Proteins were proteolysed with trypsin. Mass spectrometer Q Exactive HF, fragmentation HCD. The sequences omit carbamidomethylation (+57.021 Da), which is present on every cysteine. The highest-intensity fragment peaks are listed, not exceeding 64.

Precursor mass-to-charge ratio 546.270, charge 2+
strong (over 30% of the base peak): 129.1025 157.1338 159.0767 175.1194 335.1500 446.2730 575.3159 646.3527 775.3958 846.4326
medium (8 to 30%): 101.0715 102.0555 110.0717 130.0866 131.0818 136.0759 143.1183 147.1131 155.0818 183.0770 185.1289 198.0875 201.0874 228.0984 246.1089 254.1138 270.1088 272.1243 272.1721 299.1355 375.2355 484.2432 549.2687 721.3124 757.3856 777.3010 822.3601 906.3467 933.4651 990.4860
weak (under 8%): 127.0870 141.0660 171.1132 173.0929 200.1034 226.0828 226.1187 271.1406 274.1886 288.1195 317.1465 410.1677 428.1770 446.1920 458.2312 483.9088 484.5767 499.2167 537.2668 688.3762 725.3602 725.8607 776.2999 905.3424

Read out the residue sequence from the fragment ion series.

The precursor has m/z 546.270 and charge 2+, which gives a neutral mass of 1090.525 Da.

From a start of water plus a proton (19.018), the y ions read from the C-terminal end:
y1 175.1194: +156.1016 = R
y2 274.1886: +99.0692 = V
y3 375.2355: +101.0469 = T
y4 446.2730: +71.0375 = A
y5 575.3159: +129.0429 = E
y6 646.3527: +71.0368 = A
y7 775.3958: +129.0431 = E
y8 846.4326: +71.0368 = A
y9 933.4651: +87.0325 = S
y10 990.4860: +57.0209 = G
Step from the final y ion to the whole peptide (MH+): 101.05 = T

b series, read from the N-terminus, beginning at a proton (1.007):
b2 159.0767: +158.0694 = perhaps A + S, or G + T (order unknown)
b3 246.1089: +87.0322 = S
b4 317.1465: +71.0376 = A
b5 446.1920: +129.0455 = E

The match is the peptide TGSAEAEATVR. Its calculated mass is 1090.525 Da.

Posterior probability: 99%
Peak labels: 102.06 = imm E, 131.08 = a2, 141.07 = b2-H2O, 155.08 = int AT-H2O, 159.08 = b2, 173.09 = int AT, 175.12 = y1, 183.08 = int AE-H2O, 201.09 = int AE, 228.10 = b3-H2O, 246.11 = b3, 254.11 = int AEA-H2O, 270.11 = int SAE-H2O, 272.12 = int AEA, 274.19 = y2, 288.12 = int SAE, 299.14 = b4-H2O, 317.15 = b4, 375.24 = y3, 428.18 = b5-H2O, 446.19 = b5, 446.27 = y4, 458.23 = y9-H2O^2+, 499.22 = b6-H2O, 537.27 = precursor-H2O^2+, 575.32 = y5, 646.35 = y6, 757.39 = y7-H2O, 775.40 = y7, 846.43 = y8, 933.47 = y9, 990.49 = y10